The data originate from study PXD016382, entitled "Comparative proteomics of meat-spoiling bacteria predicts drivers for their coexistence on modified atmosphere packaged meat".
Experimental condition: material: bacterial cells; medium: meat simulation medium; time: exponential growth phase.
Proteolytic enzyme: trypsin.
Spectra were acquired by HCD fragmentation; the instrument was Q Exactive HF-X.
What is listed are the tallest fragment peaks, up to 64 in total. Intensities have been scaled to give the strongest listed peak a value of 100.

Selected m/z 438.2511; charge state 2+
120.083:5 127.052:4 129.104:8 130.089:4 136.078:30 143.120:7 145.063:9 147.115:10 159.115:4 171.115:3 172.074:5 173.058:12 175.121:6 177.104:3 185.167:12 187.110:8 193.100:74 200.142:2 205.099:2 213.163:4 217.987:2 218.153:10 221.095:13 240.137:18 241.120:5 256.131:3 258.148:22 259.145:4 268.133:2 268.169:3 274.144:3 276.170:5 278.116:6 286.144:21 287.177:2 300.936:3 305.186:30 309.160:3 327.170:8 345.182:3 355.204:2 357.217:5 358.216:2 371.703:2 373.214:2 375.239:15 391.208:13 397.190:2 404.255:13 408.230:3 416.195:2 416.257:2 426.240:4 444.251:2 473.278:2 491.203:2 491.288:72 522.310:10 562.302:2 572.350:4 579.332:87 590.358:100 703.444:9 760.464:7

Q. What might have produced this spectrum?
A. N[+0.9840]GIVSVSAK
Match confidence: 99%
Could also be: none

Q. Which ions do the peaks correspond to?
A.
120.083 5 none
127.052 4 none
129.104 8 y1-H2O
130.089 4 y1-NH3
136.078 30 none
143.120 7 int(GI-CO)
145.063 9 a2
147.115 10 y1
159.115 4 int(VS-CO)
171.115 3 int(GI)
172.074 5 none
173.058 12 b2
175.121 6 none
177.104 3 none
185.167 12 int(IV-CO)
187.110 8 int(VS)
193.100 74 none
200.142 2 y2-H2O
205.099 2 none
213.163 4 int(IV)
217.987 2 none
218.153 10 y2
221.095 13 none
240.137 18 none
241.120 5 none
256.131 3 int(SVS-H2O)
258.148 22 a3
259.145 4 none
268.133 2 b3-H2O
268.169 3 none
274.144 3 int(SVS)
276.170 5 none
278.116 6 none
286.144 21 b3
287.177 2 y3-H2O
300.936 3 none
305.186 30 y3
309.160 3 none
327.170 8 none
345.182 3 int(SVSA)
355.204 2 none
357.217 5 int(GIVS)
358.216 2 none
371.703 2 none
373.214 2 int(VSVS)
375.239 15 none
391.208 13 none
397.190 2 none
404.255 13 y4
408.230 3 none
416.195 2 none
416.257 2 none
426.240 4 none
444.251 2 none
473.278 2 y5-H2O
491.203 2 none
491.288 72 y5
522.310 10 none
562.302 2 none
572.350 4 y6-H2O
579.332 87 none
590.358 100 y6
703.444 9 y7
760.464 7 y8

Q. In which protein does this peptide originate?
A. Chaperone protein DnaK (dnaK, A0AB35FWL2, Leuconostoc gelidum), residues 452 to 460 (other genes whose proteins hold it: 1).

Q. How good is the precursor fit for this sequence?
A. The calculated m/z is 438.2453, so the error is +13.3 ppm.

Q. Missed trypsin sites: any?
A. None present.